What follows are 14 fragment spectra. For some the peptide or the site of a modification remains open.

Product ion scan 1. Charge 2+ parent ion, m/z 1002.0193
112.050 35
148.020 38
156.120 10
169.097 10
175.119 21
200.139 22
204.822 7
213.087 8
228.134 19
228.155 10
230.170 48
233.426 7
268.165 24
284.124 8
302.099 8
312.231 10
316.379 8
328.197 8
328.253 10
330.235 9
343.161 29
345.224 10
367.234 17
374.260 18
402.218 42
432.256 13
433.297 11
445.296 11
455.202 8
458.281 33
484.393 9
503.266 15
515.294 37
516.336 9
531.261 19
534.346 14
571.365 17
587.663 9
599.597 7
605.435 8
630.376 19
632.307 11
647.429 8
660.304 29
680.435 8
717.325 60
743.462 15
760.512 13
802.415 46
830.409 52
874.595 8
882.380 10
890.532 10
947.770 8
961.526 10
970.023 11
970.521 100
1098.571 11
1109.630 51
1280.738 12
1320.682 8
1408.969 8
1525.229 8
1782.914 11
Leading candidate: (tmt)-GDEEGIPAVVIDM(ox)SGLR
Reliability: 95%
Not ruled out: n/a
Formula: C82[13C]4H144N21[15N]O30S; Precursor error: -0.2 ppm; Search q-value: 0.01; Protein: Plastin-2 (Lcp1, Q61233); Taxon: Mus musculus
Identified fragments: 175.119 = y1, 345.224 = y3, 432.256 = y4, 402.218 = b2, 531.261 = b3, 660.304 = b4, 717.325 = b5, 830.409 = b6, 328.197 = y3-17, 515.294 = y5-64, 1109.630 = y11-64, 632.307 = a4, 802.415 = a6, 970.023 = precursor-64^2, 268.165 = internal GIP, 367.234 = internal PAVV, 230.170 = intact tag

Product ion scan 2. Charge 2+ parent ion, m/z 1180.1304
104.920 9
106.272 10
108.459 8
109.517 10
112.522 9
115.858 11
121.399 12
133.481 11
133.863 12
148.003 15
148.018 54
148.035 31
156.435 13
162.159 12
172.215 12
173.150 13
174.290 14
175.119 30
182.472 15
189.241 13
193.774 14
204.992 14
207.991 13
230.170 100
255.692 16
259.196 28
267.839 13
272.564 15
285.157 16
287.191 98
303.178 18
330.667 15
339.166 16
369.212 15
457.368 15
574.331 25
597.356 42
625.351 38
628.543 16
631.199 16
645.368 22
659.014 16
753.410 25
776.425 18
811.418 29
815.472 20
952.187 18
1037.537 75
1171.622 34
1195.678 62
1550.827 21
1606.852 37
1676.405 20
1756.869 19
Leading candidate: unknown

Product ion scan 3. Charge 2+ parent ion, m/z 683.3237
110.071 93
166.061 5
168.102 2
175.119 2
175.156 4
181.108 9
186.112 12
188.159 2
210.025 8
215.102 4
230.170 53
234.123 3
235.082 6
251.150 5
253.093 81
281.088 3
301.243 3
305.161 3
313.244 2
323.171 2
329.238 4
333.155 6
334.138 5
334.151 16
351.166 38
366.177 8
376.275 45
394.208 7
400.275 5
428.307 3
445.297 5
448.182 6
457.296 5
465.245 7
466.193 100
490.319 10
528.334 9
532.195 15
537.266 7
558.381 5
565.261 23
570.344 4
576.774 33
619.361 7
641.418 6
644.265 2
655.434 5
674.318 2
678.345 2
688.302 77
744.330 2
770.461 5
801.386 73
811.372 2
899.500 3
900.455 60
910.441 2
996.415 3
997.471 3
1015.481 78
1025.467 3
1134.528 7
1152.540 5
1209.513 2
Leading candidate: no peptide assigned

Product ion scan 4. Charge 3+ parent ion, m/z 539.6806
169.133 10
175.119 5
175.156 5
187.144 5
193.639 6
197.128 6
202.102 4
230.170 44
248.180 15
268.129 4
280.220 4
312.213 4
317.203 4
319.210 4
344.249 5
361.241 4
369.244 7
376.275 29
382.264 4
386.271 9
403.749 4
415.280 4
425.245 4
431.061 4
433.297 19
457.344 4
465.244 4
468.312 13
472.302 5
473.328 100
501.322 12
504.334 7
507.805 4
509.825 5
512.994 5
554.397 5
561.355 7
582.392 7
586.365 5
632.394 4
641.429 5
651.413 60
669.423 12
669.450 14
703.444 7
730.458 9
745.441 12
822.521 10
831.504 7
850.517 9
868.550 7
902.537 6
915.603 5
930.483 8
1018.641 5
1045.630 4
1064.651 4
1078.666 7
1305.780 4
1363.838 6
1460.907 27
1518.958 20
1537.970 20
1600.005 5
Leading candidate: not identified

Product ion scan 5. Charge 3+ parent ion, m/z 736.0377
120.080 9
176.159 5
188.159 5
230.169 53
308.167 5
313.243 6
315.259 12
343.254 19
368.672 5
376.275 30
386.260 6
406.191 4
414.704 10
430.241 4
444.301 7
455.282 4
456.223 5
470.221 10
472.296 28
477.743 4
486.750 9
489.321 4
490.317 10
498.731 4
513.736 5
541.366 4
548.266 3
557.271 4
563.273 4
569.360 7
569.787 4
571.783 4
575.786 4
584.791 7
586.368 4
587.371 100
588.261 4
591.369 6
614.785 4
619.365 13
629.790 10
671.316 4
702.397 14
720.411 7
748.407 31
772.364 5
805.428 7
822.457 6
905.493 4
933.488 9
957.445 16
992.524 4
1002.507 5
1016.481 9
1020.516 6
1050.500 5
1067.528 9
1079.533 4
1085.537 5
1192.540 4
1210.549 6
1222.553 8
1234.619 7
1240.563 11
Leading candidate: none found

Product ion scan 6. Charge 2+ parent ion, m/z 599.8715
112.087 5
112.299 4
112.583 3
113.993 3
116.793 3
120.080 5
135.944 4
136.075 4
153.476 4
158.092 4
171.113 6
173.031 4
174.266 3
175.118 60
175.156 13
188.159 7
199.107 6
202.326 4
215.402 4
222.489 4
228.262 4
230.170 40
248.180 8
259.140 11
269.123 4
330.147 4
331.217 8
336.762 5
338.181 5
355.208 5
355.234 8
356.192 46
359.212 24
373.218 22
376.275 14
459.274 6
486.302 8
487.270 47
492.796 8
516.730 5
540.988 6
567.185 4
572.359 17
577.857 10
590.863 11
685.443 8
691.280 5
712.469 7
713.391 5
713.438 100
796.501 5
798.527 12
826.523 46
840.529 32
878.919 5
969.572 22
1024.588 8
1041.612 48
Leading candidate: (tmt)-EQLLLPTR
Reliability: 60%
Not ruled out: n/a
Identified fragments: 175.118 = y1, 373.218 = y3, 486.302 = y4, 712.469 = y6, 840.529 = y7, 359.212 = b1, 487.270 = b2, 713.438 = b4, 826.523 = b5, 158.092 = y1-17, 259.140 = y2-17, 355.208 = y3-18, 356.192 = y3-17, 331.217 = a1, 459.274 = a2, 572.359 = a3, 685.443 = a4, 798.527 = a5, 590.863 = precursor-18^2, 171.113 = internal PT-28, 199.107 = internal PT, 355.234 = internal QLL, 112.087 = Imm-R-17, 230.170 = intact tag

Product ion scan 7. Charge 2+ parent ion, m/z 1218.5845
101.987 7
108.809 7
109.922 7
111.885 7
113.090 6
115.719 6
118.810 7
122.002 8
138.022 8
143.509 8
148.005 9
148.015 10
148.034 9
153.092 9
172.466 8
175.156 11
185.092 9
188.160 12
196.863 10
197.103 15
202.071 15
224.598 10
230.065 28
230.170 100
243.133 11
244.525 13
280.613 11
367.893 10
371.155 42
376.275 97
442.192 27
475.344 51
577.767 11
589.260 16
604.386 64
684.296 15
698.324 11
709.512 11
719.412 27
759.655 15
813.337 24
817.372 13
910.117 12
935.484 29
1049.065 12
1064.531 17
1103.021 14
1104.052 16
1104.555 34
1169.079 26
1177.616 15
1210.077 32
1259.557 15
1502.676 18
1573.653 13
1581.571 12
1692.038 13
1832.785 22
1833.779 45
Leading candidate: unassigned

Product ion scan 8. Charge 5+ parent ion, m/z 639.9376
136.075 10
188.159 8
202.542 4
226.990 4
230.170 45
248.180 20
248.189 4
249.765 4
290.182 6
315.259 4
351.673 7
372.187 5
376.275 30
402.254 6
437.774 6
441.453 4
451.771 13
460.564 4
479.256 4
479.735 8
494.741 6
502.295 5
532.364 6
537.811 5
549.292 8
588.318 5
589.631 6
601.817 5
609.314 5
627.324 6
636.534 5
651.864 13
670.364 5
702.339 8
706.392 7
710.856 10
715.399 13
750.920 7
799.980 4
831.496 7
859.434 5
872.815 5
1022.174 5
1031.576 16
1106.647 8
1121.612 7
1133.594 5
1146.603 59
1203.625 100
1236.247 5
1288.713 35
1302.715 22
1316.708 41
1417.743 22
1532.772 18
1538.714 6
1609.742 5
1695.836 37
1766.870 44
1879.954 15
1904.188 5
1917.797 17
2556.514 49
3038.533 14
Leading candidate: unidentified

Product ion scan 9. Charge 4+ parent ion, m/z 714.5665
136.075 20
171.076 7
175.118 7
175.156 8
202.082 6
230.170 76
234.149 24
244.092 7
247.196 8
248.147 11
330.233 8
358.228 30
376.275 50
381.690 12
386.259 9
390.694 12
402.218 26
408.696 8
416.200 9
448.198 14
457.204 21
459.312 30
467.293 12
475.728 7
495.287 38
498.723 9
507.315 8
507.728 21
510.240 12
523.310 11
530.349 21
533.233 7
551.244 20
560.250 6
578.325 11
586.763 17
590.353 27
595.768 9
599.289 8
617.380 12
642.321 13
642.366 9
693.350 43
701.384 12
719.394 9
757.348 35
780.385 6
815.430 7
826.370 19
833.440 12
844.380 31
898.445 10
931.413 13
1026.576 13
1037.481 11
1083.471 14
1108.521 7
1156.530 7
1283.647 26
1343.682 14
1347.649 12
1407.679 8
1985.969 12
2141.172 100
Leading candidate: (tmt)-QHM(ox)DSSTSAASSSNYC(cam)NQM(ox)MK(tmt)
Reliability: 55%
Not ruled out: (tmt)-QHM(ox)DSSTSAASSSNYC(cam)NQMM(ox)K(tmt), 40%
The doubt is over which residue is modified.
Protein: Ribonuclease pancreatic (RNASE1, P61823); Taxon: Bos taurus
Identified fragments for the leading candidate: 376.275 = y1, 507.315 = y2, 358.228 = b1, 495.287 = b2, 248.147 = b2^2, 642.321 = b3, 757.348 = b4, 844.380 = b5, 931.413 = b6, 560.250 = b8^2, 595.768 = b9^2, 590.353 = y3-64, 578.325 = b3-64, 693.350 = b4-64, 780.385 = b5-64, 826.370 = b5-18, 457.204 = b6-18^2, 507.728 = b7-18^2, 551.244 = b8-18^2, 586.763 = b9-18^2, 330.233 = a1, 467.293 = a2, 136.075 = Imm-Y, 230.170 = intact tag

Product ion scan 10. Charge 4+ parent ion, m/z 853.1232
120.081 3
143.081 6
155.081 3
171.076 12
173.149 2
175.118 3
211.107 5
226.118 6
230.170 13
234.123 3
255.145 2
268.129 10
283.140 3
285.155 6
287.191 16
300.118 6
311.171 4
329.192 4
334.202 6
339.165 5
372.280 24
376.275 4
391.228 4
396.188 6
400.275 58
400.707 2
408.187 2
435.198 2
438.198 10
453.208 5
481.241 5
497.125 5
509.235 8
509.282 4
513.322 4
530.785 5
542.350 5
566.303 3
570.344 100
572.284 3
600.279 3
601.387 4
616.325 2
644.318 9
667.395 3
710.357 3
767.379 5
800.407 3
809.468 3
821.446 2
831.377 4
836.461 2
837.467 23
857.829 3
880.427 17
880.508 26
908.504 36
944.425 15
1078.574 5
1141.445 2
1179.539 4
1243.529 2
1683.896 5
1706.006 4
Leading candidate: unassigned

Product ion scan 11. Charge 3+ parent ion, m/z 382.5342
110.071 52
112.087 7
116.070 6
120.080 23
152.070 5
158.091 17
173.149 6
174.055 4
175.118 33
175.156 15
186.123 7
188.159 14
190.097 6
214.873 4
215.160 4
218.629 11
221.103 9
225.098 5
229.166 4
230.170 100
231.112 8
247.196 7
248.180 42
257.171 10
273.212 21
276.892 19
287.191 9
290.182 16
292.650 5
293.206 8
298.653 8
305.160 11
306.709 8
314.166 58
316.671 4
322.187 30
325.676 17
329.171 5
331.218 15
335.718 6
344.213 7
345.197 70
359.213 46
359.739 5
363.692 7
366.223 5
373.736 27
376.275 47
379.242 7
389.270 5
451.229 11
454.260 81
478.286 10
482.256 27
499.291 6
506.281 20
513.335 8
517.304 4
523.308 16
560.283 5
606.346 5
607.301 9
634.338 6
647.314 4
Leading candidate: (tmt)-DHNVEFR
Reliability: 70%
Not ruled out: n/a
Identified fragments: 175.118 = y1, 322.187 = y2, 451.229 = y3, 345.197 = b1, 482.256 = b2, 298.653 = b3^2, 158.091 = y1-17, 305.160 = y2-17, 647.314 = y5-17, 454.260 = a2, 110.071 = Imm-H, 112.087 = Imm-R-17, 120.080 = Imm-F, 230.170 = intact tag

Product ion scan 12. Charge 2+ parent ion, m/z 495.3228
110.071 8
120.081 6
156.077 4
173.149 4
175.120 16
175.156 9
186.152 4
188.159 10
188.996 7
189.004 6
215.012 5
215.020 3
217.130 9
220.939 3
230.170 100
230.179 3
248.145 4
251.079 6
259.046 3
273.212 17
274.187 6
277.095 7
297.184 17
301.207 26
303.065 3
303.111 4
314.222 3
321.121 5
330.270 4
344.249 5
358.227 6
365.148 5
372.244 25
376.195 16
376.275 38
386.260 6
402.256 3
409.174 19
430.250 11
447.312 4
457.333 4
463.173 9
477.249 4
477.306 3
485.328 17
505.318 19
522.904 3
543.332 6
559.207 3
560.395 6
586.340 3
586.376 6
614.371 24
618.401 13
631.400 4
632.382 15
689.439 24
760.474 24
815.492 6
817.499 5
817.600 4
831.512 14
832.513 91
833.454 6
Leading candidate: unassigned

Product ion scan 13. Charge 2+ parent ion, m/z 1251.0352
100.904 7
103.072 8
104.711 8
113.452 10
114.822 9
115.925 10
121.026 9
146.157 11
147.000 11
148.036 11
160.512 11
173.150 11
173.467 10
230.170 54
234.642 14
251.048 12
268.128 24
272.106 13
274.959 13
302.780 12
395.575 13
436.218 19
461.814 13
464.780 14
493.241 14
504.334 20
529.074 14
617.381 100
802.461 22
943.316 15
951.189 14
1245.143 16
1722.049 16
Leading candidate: no peptide assigned

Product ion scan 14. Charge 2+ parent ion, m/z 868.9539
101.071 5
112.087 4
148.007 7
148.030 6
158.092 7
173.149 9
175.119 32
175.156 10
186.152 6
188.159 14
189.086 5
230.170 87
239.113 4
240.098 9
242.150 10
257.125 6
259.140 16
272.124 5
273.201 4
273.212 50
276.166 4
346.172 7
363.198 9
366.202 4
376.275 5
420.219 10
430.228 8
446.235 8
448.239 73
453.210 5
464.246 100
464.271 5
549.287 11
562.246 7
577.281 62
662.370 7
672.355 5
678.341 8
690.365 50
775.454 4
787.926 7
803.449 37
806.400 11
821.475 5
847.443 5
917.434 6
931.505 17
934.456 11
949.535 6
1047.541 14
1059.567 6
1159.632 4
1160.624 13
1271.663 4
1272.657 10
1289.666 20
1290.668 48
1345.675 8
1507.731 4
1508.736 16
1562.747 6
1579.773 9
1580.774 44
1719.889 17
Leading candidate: no peptide assigned

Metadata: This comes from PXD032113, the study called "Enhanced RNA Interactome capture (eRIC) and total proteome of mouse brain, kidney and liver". Sample source (organism): Mus musculus. For digestion, trypsin was used. Instrument for these spectra: Orbitrap Fusion Lumos.